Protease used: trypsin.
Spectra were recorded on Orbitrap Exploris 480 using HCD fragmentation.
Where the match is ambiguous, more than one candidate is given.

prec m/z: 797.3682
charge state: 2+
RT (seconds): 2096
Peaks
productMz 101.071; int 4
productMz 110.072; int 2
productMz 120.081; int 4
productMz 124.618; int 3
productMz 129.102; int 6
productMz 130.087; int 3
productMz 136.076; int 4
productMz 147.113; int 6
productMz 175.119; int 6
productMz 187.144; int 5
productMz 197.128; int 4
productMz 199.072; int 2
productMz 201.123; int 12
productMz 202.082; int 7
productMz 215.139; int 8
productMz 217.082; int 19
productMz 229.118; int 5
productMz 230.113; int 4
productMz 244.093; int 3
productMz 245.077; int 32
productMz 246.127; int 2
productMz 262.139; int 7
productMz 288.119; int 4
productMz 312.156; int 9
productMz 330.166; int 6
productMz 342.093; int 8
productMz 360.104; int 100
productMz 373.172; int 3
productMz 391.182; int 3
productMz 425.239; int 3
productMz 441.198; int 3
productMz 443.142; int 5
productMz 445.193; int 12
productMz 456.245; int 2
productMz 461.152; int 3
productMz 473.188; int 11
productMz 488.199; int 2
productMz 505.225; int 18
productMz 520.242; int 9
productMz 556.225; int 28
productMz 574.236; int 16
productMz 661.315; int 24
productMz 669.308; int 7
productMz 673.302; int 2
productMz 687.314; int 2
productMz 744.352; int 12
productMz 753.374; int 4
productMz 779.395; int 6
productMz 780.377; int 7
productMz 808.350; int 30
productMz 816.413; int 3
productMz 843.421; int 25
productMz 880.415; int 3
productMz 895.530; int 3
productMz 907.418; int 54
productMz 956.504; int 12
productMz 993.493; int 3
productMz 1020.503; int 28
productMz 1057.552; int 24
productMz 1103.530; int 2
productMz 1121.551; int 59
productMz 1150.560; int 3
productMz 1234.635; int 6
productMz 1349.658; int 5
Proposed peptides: {"DEDITIVM[Oxidation]GVNEDK": 0.99}
Formula: C65H108N16O28S
Theoretical neutral mass: 1592.7240 Da
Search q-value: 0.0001
Protein match: Glyceraldehyde-3-phosphate dehydrogenase (gap, A0A2A2UIN4)
Residues: 126-139
Precursor neutral mass: 1592.722 Da
Assigned peaks:
147.113,y1 +K
262.139,y2 +D
391.182,y3 +E
505.225,y4 +N
661.315,y6 +GV
808.350,y7 +M[Oxidation]
907.418,y8 +V
1020.503,y9 +I
1121.551,y10 +T
1234.635,y11 +I
1349.658,y12 +D
245.077,b2 +DE
360.104,b3 +D
473.188,b4 +I
574.236,b5 +T
687.314,b6 +I
129.102,y1-H2O
130.087,y1-NH3
373.172,y3-H2O
488.199,y4-NH3
744.352,y7-CH4SO
843.421,y8-CH4SO
956.504,y9-CH4SO
1057.552,y10-CH4SO
1103.530,y10-H2O
342.093,b3-H2O
556.225,b5-H2O
669.308,b6-H2O
217.082,a2
445.193,a4
187.144,internal IT-CO
197.128,internal IT-H2O
201.123,internal DI-CO
215.139,internal IT
229.118,internal DI
244.093,internal NE
312.156,internal DIT-H2O
330.166,internal DIT